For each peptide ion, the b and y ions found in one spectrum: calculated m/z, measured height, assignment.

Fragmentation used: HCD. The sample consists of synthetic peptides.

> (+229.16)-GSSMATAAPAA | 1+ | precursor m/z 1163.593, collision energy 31
287.192 4 b1
329.182 14 y4
374.224 8 b2
400.219 4 y5
592.296 12 b4
764.381 69 b6
835.418 100 b7
1003.508 11 b9
1074.545 9 b10

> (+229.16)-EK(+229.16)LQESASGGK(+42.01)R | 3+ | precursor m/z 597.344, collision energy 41
175.119 100 y1
358.739 38 b2++
359.213 37 b1
402.246 4 y3
415.281 26 b3++
459.267 22 y4
479.310 58 b4++
543.832 44 b5++
546.299 40 y5
587.348 55 b6++
617.337 29 y6
622.866 22 b7++
666.382 17 b8++
694.893 13 b9++
704.369 64 y7
716.409 9 y11++
723.404 28 b10++
808.456 33 b11++
829.555 5 b3
833.411 36 y8
961.470 19 y9
1074.554 14 y10
1086.656 5 b5

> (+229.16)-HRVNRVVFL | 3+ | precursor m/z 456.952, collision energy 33
132.102 100 y1
184.118 3 b1++
262.169 20 b2++
279.170 77 y2
367.229 13 b1
368.724 10 b4++
446.775 17 b5++
496.309 17 b6++
501.814 10 y8++
523.330 100 b2
545.843 17 b7++
619.378 13 b8++
747.451 10 y6
846.520 17 y7

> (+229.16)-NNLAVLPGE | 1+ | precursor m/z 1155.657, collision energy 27
302.135 1 y3
344.213 1 b1
458.256 3 b2
571.340 7 b3
642.377 19 b4
741.446 56 b5
854.530 100 b6
1008.604 2 b8

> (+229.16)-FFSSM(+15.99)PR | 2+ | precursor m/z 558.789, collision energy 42
175.119 61 y1
272.172 78 y2
377.239 100 b1
419.207 2 y3
524.307 57 b2
611.339 57 b3
698.371 92 b4
740.340 2 y6
845.406 4 b5

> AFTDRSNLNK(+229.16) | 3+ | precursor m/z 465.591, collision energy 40
219.113 18 b2
376.276 100 y1
480.793 37 y6++
490.319 99 y2
538.307 18 y7++
588.830 75 y8++
591.289 9 b5
603.403 18 y3
662.365 7 y9++
717.446 14 y4
792.363 13 b7
804.478 24 y5